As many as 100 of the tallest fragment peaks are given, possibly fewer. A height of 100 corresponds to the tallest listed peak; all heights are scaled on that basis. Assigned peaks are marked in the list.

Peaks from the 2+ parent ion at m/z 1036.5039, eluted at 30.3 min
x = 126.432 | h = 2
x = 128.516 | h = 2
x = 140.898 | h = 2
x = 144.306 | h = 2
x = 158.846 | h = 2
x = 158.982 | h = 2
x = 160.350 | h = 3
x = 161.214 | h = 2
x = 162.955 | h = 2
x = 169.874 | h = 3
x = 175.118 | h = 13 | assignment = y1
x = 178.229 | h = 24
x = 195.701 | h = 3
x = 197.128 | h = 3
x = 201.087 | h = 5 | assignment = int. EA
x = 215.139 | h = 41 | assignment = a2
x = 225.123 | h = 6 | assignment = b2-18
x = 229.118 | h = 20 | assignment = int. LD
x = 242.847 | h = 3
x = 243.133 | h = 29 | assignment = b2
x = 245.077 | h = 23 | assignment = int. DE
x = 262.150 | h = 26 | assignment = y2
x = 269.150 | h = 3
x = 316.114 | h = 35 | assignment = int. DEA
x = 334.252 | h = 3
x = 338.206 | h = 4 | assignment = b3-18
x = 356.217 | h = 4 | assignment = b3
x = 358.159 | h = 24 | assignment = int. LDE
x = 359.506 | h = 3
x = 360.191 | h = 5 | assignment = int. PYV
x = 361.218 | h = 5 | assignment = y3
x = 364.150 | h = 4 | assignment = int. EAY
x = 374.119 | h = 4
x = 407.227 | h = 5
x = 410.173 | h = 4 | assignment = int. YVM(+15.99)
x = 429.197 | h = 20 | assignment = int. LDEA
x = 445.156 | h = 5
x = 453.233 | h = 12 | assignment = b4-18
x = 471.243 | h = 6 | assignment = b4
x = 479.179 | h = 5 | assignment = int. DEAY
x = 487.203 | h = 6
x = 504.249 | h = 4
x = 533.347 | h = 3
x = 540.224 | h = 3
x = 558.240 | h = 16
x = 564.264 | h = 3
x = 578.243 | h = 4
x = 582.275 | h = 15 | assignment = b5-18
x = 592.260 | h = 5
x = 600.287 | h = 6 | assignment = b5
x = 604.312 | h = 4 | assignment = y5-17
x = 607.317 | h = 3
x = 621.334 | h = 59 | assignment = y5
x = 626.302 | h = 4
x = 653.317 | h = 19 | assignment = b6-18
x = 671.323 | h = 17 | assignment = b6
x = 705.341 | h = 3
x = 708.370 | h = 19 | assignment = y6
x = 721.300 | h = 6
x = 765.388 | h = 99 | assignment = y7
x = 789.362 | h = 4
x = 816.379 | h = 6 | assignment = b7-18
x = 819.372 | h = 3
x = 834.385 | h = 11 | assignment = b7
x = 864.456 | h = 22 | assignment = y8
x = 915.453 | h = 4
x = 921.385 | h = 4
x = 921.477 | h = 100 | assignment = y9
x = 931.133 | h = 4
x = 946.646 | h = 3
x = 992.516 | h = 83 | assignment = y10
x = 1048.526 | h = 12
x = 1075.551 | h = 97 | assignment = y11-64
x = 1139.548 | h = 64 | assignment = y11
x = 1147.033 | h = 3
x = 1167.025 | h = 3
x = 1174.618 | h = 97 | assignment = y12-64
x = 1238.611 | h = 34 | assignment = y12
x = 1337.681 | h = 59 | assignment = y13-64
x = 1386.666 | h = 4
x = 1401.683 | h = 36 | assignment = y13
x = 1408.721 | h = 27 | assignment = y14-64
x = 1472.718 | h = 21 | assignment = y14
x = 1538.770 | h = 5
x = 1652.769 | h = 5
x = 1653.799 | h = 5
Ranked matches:
  EILDEAYVM(+15.99)AGVGSPYVSR - 99%
Modified residues: oxidation on M9
Precursor error: +0.0 ppm
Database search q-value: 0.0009
Protein: Receptor tyrosine-protein kinase erbB-2 (ERBB2, P04626)
Protein positions: 766-784

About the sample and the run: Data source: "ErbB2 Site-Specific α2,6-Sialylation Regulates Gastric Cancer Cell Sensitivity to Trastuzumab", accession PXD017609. Sample source (organism): Homo sapiens. Experimental condition: material: ErbB2 immunoprecipitate, gel band. Proteins were proteolysed with trypsin. Mass spectrometer Orbitrap Fusion, fragmentation HCD.